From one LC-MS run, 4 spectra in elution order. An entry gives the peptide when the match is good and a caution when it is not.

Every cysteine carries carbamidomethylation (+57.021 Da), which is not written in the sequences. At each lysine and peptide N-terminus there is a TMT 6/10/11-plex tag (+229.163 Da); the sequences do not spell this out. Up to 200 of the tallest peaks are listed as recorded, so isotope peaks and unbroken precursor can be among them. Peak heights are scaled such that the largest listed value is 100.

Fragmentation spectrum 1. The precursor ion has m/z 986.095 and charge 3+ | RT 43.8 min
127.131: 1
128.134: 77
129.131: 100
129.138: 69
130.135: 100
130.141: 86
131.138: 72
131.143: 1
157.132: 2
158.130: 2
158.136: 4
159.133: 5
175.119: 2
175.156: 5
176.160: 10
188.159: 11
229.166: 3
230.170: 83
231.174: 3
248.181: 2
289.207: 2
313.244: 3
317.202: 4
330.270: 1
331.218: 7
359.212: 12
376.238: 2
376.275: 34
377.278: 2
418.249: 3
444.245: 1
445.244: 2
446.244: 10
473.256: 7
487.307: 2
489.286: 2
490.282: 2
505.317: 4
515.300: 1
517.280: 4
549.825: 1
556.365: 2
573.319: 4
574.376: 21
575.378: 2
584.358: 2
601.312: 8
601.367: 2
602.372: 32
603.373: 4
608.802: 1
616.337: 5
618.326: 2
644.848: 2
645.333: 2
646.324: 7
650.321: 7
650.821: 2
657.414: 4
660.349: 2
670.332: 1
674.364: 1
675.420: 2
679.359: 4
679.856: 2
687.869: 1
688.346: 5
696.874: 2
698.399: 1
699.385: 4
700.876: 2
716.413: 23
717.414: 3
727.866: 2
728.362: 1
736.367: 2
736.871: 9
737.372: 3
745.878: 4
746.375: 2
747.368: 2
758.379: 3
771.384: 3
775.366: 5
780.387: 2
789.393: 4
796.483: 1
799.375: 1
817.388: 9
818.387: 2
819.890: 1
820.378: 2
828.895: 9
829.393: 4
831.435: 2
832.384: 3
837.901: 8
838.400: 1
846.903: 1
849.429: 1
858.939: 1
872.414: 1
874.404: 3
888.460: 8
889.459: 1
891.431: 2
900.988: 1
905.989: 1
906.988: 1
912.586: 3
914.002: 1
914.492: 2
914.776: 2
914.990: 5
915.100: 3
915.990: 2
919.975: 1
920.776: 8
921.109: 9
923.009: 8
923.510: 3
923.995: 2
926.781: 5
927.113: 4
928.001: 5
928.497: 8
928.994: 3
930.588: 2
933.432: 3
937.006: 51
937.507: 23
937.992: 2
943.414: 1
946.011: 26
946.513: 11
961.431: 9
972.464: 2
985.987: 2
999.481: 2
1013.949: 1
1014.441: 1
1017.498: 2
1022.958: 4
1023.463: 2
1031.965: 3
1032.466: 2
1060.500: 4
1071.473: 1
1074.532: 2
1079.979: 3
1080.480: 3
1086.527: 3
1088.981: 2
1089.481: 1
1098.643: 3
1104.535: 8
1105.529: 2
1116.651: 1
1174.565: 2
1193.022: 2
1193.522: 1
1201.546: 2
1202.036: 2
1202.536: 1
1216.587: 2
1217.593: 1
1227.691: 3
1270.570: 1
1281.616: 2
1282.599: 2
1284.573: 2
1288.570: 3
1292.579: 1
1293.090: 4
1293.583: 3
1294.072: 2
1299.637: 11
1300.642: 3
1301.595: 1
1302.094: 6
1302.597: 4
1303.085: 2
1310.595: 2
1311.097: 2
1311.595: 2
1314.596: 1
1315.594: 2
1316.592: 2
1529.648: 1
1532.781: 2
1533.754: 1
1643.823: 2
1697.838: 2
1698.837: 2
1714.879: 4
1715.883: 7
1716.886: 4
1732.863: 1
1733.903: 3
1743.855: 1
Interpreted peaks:
376.275,y1+ +K
505.317,y2+ +E
602.372,y3+ +P
716.413,y4+ +N
831.435,y5+ +D
888.460,y6+ +G
1017.498,y7+ +E
359.212,b1+ +E
473.256,b2+ +N
601.312,b3+ +Q
688.346,b4+ +S
817.388,b5+ +E
874.404,b6+ +G
616.337,b7++ +K
644.848,b8++ +G
487.307,y2-H2O+
584.358,y3-H2O+
698.399,y4-H2O+
699.385,y4-NH3+
1086.527,y8-H3PO4+
1201.546,y9-H3PO4+
670.332,b4-H2O+
799.375,b5-H2O+
679.359,b9-H3PO4++
736.871,b10-H3PO4++
780.387,b11-H3PO4++
820.378,b11-H2O++
837.901,b12-H3PO4++
331.218,a1+
573.319,a3+
660.349,a4+
789.393,a5+
230.170,intact tag
127.131,reporter ion
128.134,reporter ion
129.131,reporter ion
129.138,reporter ion
130.135,reporter ion
130.141,reporter ion
131.138,reporter ion
131.143,reporter ion
231.174,intact tag 13C
377.278,y1+ 13C
603.373,y3+ 13C
679.856,b9-H3PO4++ 13C
717.414,y4+ 13C
737.372,b10-H3PO4++ 13C
818.387,b5+ 13C
838.400,b12-H3PO4++ 13C
889.459,y6+ 13C
First choice: ENQSEGKGS[+79.9663]DSDS[+79.9663]EGDNPEK (confidence 0.70); else ENQSEGKGS[+79.9663]DS[+79.9663]DSEGDNPEK (confidence 0.25)
The peaks do not settle the modification site.

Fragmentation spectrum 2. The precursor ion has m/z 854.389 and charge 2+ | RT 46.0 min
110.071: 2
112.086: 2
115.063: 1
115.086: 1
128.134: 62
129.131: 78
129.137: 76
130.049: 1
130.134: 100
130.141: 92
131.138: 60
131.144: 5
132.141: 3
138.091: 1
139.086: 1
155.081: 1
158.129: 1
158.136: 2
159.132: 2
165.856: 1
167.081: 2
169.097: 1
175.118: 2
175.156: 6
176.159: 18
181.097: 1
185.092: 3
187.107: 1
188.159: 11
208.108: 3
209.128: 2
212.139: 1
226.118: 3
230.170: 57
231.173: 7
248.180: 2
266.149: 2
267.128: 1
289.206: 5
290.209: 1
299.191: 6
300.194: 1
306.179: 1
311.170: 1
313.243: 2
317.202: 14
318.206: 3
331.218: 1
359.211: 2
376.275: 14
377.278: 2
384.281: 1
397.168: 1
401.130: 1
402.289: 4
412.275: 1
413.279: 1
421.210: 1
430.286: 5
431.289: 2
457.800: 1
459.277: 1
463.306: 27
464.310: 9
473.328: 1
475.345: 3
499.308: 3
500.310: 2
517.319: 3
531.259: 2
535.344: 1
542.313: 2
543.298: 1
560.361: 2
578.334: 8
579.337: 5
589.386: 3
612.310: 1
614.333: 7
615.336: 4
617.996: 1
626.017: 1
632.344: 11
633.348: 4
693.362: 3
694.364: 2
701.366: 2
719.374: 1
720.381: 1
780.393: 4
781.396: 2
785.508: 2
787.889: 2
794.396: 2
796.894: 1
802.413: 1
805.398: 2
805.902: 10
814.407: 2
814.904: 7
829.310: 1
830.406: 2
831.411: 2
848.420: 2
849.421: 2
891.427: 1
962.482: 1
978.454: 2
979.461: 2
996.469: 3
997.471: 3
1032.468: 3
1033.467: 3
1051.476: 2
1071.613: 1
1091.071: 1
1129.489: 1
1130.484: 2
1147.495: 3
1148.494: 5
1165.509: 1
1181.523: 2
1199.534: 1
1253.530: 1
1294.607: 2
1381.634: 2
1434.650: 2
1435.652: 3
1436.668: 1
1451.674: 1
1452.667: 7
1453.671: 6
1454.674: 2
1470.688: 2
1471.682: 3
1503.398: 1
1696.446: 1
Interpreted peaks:
376.275,y1+ +K
463.306,y2+ +S
578.334,y3+ +D
693.362,y4+ +D
317.202,b1+ +S
430.286,b2+ +L
517.319,b3+ +S
632.344,b4+ +D
719.374,b5+ +S
848.420,b6+ +E
891.427,y6-H3PO4+
978.454,y7-H3PO4+
412.275,b2-H2O+
499.308,b3-H2O+
614.333,b4-H2O+
701.366,b5-H2O+
830.406,b6-H2O+
1032.468,b8-H3PO4+
1147.495,b9-H3PO4+
289.206,a1+
402.289,a2+
805.398,prec-H3PO4++
230.170,intact tag
128.134,reporter ion
129.131,reporter ion
129.137,reporter ion
130.134,reporter ion
130.141,reporter ion
131.138,reporter ion
131.144,reporter ion
132.141,reporter ion 13C
231.173,intact tag 13C
290.209,a1+ 13C
318.206,b1+ 13C
377.278,y1+ 13C
431.289,b2+ 13C
464.310,y2+ 13C
500.310,b3-H2O+ 13C
579.337,y3+ 13C
615.336,b4-H2O+ 13C
633.348,b4+ 13C
694.364,y4+ 13C
720.381,b5+ 13C
1033.467,b8-H3PO4+ 13C
First choice: SLSDSES[+79.9663]DDSK (confidence 0.70); else SLSDS[+79.9663]ESDDSK (confidence 0.25)
The peaks do not settle the modification site.

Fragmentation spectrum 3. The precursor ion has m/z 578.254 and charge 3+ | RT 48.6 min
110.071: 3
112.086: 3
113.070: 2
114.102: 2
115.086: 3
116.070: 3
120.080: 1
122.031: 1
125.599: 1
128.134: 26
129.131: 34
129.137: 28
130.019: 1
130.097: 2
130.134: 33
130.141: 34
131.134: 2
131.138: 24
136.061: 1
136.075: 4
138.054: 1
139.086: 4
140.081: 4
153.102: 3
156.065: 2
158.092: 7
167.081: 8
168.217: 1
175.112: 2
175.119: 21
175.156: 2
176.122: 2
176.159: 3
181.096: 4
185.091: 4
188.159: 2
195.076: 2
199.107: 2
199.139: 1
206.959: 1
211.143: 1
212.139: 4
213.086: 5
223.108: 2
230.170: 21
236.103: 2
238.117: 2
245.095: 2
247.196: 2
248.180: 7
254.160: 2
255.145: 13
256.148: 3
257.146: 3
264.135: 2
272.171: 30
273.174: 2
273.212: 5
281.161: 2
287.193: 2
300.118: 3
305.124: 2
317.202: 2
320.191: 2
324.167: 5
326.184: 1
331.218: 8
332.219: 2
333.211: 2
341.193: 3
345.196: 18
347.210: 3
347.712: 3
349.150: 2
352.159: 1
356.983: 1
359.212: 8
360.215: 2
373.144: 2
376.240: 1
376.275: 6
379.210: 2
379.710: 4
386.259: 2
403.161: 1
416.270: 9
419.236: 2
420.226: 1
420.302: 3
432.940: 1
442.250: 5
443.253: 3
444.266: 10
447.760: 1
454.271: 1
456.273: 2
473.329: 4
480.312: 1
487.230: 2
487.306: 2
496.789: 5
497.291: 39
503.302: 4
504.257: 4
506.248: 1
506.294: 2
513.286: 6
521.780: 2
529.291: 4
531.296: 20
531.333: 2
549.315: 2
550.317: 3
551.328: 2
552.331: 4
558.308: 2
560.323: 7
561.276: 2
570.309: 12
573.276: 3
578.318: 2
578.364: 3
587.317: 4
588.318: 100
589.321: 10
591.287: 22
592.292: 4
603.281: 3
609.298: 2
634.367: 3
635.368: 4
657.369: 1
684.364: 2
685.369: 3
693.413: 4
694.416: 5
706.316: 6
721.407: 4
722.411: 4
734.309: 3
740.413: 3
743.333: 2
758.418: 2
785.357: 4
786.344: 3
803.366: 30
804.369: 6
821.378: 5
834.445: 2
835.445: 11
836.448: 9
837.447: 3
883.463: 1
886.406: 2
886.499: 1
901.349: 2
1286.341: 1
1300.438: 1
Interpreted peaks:
175.119,y1+ +R
272.171,y2+ +P
901.349,y7+
345.196,b1+ +D
444.266,b2+ +V
531.296,b3+ +S
588.318,b4+ +G
685.369,b5+ +P
158.092,y1-NH3+
254.160,y2-H2O+
255.145,y2-NH3+
341.193,y3-H3PO4+
504.257,y4-H3PO4+
591.287,y5-H3PO4+
706.316,y6-H3PO4+
803.366,y7-H3PO4+
513.286,b3-H2O+
570.309,b4-H2O+
317.202,a1+
416.270,a2+
503.302,a3+
560.323,a4+
185.091,internal-PD-CO
213.086,internal-PD
245.095,internal-PM[+15.9949]
300.118,internal-PDS
112.086,imm(R-NH3)
136.075,imm(Y)
230.170,intact tag
128.134,reporter ion
129.131,reporter ion
129.137,reporter ion
130.134,reporter ion
130.141,reporter ion
131.134,reporter ion
131.138,reporter ion
176.122,y1+ 13C
256.148,y2-NH3+ 13C
273.174,y2+ 13C
589.321,b4+ 13C
592.292,y5-H3PO4+ 13C
804.369,y7-H3PO4+ 13C
First choice: DVSGPM[+15.9949]PDSYS[+79.9663]PR (confidence 0.95)
Monoisotopic mass: 1731.7378 Da | Backbone bonds with an ion: 8 of 12

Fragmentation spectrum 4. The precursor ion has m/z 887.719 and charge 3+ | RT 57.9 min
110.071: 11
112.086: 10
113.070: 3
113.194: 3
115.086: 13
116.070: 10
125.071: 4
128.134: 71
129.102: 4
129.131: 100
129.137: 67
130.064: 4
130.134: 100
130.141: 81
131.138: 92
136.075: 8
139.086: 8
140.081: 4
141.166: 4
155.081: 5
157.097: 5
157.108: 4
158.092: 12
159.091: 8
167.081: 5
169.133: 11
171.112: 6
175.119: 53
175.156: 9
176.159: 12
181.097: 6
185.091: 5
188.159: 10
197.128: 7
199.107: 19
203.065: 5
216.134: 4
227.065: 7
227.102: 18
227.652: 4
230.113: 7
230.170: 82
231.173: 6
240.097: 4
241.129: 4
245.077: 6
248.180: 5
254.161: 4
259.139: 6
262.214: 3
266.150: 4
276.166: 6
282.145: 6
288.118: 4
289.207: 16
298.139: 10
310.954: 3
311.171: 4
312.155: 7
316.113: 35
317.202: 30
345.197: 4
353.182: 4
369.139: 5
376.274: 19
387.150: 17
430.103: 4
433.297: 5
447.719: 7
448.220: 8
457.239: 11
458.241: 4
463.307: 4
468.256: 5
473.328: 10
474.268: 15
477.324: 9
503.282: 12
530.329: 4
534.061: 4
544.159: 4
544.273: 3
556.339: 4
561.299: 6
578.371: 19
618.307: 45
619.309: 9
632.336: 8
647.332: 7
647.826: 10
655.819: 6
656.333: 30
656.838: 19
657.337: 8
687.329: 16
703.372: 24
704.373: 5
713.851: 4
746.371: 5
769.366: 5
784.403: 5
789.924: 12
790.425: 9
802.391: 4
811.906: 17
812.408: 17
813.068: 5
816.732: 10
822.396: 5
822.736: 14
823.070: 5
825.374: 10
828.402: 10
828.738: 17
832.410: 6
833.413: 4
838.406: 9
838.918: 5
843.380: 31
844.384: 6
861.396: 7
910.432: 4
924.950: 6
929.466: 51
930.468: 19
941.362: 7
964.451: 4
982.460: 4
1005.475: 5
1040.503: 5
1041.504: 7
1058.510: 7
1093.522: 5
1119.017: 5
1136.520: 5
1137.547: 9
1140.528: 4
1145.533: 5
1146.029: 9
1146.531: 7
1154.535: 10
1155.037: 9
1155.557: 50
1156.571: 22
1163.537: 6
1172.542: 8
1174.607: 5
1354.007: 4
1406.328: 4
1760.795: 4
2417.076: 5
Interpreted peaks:
175.119,y1+ +R
276.166,y2+ +T
474.268,y4+ +PT
561.299,y5+ +S
632.336,y6+ +A
703.372,y7+ +A
832.410,y8+ +E
929.466,y9+ +P
1058.510,y10+ +E
1155.557,y11+ +P
656.333,y12++ +R
713.851,y13++ +D
811.906,y15++ +PV
317.202,b1+ +S
503.282,b2+ +W
618.307,b3+ +D
157.108,y1-H2O+
158.092,y1-NH3+
259.139,y2-NH3+
457.239,y4-NH3+
544.273,y5-NH3+
1040.503,y10-H2O+
1137.547,y11-H2O+
647.332,y12-H2O++
647.826,y12-NH3++
687.329,b4-H3PO4+
941.362,b6-H3PO4+
289.207,a1+
157.097,internal-SP-CO
167.081,internal-SP-H2O
169.133,internal-PV-CO
171.112,internal-PT-CO
181.097,internal-PT-H2O
185.091,internal-SP
197.128,internal-PV
199.107,internal-PT
227.102,internal-PE
230.113,internal-AAS
254.161,internal-RP
298.139,internal-PEA
312.155,internal-PVD
468.256,internal-PVDR
112.086,imm(R-NH3)
159.091,imm(W)
230.170,intact tag
128.134,reporter ion
129.131,reporter ion
129.137,reporter ion
130.134,reporter ion
130.141,reporter ion
131.138,reporter ion
231.173,intact tag 13C
458.241,y4-NH3+ 13C
619.309,b3+ 13C
656.838,y12++ 13C
657.337,y12++ 13C2
704.373,y7+ 13C
812.408,y15++ 13C
833.413,y8+ 13C
930.468,y9+ 13C
1156.571,y11+ 13C
First choice: SWDS[+79.9663]SS[+79.9663]PVDRPEPEAASPTTR (confidence 0.50); else SWDSS[+79.9663]S[+79.9663]PVDRPEPEAASPTTR (confidence 0.35); else SWDS[+79.9663]S[+79.9663]SPVDRPEPEAASPTTR (confidence 0.15)
The peaks do not settle the modification site.

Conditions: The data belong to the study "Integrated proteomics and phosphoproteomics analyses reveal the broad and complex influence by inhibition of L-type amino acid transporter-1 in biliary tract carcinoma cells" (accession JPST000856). Species of origin: Homo sapiens. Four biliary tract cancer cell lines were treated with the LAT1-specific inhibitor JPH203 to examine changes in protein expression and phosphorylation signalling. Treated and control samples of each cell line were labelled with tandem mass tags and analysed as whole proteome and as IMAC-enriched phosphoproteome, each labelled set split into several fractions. Cells treated with JPH203 for 1 day; proteins digested, TMT-labelled, phosphopeptides enriched by immobilized metal affinity chromatography (IMAC) or whole proteome analysed; fractionated; LC-MS/MS on Q Exactive with MS2-based TMT quantitation. Recorded for this sample: strain: KKU-100; material: biliary tract cancer cells; extract: IMAC phosphopeptide enrichment. Cleaved with trypsin. Instrument = Q Exactive.